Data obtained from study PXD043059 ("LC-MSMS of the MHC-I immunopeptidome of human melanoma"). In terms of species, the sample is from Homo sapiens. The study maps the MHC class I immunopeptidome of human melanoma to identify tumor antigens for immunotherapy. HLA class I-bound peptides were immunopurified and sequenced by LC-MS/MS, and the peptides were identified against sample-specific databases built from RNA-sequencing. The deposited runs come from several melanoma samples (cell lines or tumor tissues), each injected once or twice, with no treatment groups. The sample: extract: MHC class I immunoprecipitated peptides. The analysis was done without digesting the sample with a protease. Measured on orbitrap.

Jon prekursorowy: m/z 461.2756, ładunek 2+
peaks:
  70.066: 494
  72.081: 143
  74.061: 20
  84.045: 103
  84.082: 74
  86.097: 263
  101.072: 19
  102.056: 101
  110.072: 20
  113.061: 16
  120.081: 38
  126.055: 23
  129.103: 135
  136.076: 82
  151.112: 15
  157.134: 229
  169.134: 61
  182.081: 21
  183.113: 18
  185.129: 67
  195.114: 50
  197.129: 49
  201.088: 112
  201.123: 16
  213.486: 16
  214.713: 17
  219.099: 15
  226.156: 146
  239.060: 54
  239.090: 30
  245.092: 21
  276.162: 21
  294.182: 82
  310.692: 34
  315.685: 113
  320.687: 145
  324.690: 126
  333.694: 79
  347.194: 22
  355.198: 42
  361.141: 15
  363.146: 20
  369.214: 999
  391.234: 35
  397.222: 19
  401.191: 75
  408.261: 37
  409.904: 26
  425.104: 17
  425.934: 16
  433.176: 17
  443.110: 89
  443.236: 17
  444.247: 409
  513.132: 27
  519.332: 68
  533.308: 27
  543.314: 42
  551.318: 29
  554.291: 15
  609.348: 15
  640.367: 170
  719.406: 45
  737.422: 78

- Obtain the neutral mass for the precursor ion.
  Applying (m/z − 1.00728) × 2 yields 920.537 Da.

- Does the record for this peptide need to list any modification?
  No, none to report.

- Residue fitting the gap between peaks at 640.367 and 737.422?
  The residue mass of proline (P) is 97.053, which matches the gap of 97.055.

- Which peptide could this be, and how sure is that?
  1) ALPPVPKEA (confidence 99%)

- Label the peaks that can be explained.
  y2: 219.099
y3: 347.194
y4: 444.247
y5: 543.314
y6: 640.367
y6++: 320.687
y7: 737.422
y7++: 369.214
b2: 185.129
y2-H2O: 201.088
y7-H2O: 719.406
a2: 157.134
internal PV-CO: 169.134
internal PP: 195.114
internal PV: 197.129
internal PK: 226.156
internal PPV: 294.182
internal PKE: 355.198
internal PPVP: 391.234
internal PPVPK: 519.332
internal PVPKE: 551.318
imm(P): 70.066
imm(V): 72.081
imm(E-H2O): 84.045
imm(K-NH3): 84.082
imm(L/I): 86.097
imm(E): 102.056